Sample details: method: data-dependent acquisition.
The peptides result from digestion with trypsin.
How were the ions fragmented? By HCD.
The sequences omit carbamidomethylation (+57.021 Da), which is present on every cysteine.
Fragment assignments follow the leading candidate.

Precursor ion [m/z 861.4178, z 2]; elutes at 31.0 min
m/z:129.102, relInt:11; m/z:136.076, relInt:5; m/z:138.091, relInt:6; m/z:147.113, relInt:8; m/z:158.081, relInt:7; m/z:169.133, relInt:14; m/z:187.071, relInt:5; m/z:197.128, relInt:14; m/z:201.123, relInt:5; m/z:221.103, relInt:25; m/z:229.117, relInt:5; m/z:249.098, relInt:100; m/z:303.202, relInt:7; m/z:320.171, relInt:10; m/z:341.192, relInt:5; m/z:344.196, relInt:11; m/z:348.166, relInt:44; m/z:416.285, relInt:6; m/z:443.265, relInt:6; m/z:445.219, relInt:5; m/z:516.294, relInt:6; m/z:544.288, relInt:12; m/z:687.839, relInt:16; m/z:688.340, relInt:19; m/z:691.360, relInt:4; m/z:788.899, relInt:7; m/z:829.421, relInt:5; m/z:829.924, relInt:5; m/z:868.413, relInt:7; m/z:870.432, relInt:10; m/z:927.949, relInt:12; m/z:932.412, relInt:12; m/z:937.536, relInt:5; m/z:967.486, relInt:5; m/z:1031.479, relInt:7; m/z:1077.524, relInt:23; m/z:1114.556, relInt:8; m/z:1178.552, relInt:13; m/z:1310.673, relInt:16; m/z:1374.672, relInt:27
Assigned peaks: {"b2": 249.098, "b3": 348.166, "y12": 1374.672, "a2": 221.103, "y12++ iso1": 688.340, "y12++": 687.839, "y12-CH4SO": 1310.673, "int(VP-CO)": 169.133, "int(VP)": 197.128, "y10": 1178.552, "y8": 932.412, "b5": 544.288, "int(PVF)": 344.196, "y1-H2O": 129.102, "a3": 320.171, "y1": 147.113, "y10-CH4SO": 1114.556, "y9": 1031.479, "y8-CH4SO": 868.413, "a5": 516.294, "int(VPVF)": 443.265, "precursor-CH4SO++ iso1": 829.924, "int(VT)": 201.123, "y3": 341.192, "b4": 445.219, "y9-CH4SO": 967.486, "precursor-CH4SO++": 829.421, "b6": 691.360}
Assignment: (-17.03)-QHVPVFVTDEM(+15.99)VGHK (confident)
Modifications: cyclisation to pyroglutamate on the N-terminus and oxidation on M11
Formula: C77H116N20O23S
Mass error: -1.9 ppm
Matched intensity: 81%
Backbone bonds with an ion: 8 of 14
Neutral mass: 1720.821 Da
Residues whose order the peaks leave open: Q1-H2, T8-V12, G13-H14